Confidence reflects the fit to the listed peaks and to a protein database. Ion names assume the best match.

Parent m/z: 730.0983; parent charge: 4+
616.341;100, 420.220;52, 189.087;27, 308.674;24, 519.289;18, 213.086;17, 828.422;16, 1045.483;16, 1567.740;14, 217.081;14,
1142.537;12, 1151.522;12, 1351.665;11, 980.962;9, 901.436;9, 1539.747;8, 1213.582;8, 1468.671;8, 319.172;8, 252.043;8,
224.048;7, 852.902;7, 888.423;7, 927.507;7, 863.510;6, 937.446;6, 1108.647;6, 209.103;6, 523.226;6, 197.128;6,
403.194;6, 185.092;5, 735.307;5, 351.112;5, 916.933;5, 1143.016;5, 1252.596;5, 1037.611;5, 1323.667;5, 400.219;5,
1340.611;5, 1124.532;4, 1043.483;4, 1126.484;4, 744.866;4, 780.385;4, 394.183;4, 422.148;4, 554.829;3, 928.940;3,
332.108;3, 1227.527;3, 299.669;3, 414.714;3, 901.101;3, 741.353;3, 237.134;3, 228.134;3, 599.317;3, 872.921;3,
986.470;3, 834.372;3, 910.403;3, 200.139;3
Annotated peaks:
- 319.17: y3
- 420.22: y4
- 519.29: y5
- 616.34: y6
- 308.67: y6++
- 828.42: y8
- 414.71: y8++
- 1142.54: y11
- 1213.58: y12
- 901.10: y24+++
- 217.08: b2
- 332.11: b3
- 1126.48: b9
- 1227.53: b10
- 1340.61: b11
- 1468.67: b12
- 1567.74: b13
- 852.90: b14++
- 888.42: b15++
- 916.93: b16++
- 980.96: b17++
- 1045.48: b18++
- 1151.52: b20++
- 403.19: y4-NH3
- 599.32: y6-NH3
- 299.67: y6-H2O++
- 1124.53: y11-H2O
- 780.39: y15-H2O++
- 1143.02: b20-NH3++
- 189.09: a2
- 1539.75: a13
- 185.09: int(PD-CO)
- 197.13: int(PV)
- 200.14: int(QV-CO)
- 209.10: int(HA)
- 213.09: int(PD)
- 228.13: int(QV)
- 237.13: int(VH)
- 394.18: int(HAGQ)
- 901.44: y24+++ isotope
Assignment: SEDNTFRFETLQVHAGQEPDPVTGSR (99%)
Mods: none; Chemical formula: C124H189N37O45; Intensity explained: 80%; Backbone bonds with an ion: 16 of 25; Observed mass: 2916.364 Da

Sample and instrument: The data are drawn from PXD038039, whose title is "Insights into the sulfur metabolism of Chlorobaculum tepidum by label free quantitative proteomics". Sample species: Chlorobaculum tepidum TLS. Conditions of this sample: material: whole cell lysate; time: 20 hours post incubation. Proteolysis: trypsin. The spectra were recorded with HCD fragmentation.